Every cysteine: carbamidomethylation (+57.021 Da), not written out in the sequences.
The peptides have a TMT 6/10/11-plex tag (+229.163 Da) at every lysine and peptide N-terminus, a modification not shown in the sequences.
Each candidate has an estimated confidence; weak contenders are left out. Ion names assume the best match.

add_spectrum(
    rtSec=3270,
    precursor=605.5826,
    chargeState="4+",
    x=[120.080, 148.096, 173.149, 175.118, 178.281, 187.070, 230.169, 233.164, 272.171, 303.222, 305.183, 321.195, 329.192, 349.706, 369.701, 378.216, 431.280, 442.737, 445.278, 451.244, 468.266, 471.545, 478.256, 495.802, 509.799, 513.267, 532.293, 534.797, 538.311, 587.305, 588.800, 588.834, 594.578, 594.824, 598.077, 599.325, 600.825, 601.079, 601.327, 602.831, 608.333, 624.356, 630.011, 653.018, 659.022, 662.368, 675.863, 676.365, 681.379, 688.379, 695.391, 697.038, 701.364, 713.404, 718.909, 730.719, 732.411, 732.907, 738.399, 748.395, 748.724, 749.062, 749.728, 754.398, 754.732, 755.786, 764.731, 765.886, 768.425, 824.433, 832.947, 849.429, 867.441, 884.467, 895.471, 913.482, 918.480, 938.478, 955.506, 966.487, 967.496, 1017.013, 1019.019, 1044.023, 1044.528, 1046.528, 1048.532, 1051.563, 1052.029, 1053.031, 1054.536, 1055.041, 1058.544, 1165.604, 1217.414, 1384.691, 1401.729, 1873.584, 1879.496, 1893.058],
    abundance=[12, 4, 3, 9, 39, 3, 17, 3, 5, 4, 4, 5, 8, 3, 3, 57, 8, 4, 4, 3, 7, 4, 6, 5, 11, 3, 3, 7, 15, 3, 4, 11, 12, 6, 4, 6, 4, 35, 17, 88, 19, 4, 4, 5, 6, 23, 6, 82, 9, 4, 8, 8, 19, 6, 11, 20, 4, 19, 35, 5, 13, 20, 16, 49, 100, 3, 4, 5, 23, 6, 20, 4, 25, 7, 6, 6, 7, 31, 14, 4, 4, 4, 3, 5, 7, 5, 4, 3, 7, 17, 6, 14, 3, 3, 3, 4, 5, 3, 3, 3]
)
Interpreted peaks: y1+ +R 175.118, y2+ +P 272.171, y3+ +G 329.192, y6++ +GVR 321.195, y7++ +G 349.706, y8++ +G 378.216, y9+ +E 884.467, y9++ 442.737, y10+ +A 955.506, y10++ 478.256, y11++ +I 534.797, y12++ +F 608.333, y14+ +GE 1401.729, y14++ 701.364, y15++ +E 765.886, y16+++ +K 630.011, y17+++ +S 659.022, y18+++ +N 697.038, b3+ +TNS 532.293, b4++ +K 445.278, b5++ +E 509.799, b6++ +G 538.311, b7++ +E 602.831, b8++ +F 676.365, b9++ +I 732.907, b10++ +A 768.425, b11++ +E 832.947, b14++ +GGG 918.480, y4-NH3+ 468.266, y6-NH3+ 624.356, y7-NH3+ 681.379, y8-NH3+ 738.399, y8-NH3++ 369.701, y9-NH3+ 867.441, y10-NH3+ 938.478, y11-NH3+ 1051.563, y12-H2O++ 599.325, y14-NH3+ 1384.691, b11-NH3++ 824.433, a1+ 303.222, precursor-H2O++++ 601.079, precursor-NH3++++ 601.327, int EG 187.070, int NSKE 688.379, imm F 120.080, tag ion 230.169
Sequence: TNSKEGEFIAEGGGVRGPR [very strong]
PTMs: only the fixed ones
Formula: C98[13C]8H173N29[15N]2O33
Monoisotopic mass: 2418.3021 Da
Mass error: -0.3 ppm
Matched intensity: 57%
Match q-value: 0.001
Source protein: Fibrinogen alpha chain (FGA, P68213)
Position in protein: 1-19
Neutral mass: 2418.301 Da

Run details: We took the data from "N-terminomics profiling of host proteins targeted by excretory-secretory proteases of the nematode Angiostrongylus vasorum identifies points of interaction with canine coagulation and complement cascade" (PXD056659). The study covers Canis lupus familiaris and Angiostrongylus vasorum. Proteolytic enzyme: trypsin. Tandem mass spectra were obtained on Orbitrap Fusion Lumos by means of HCD fragmentation.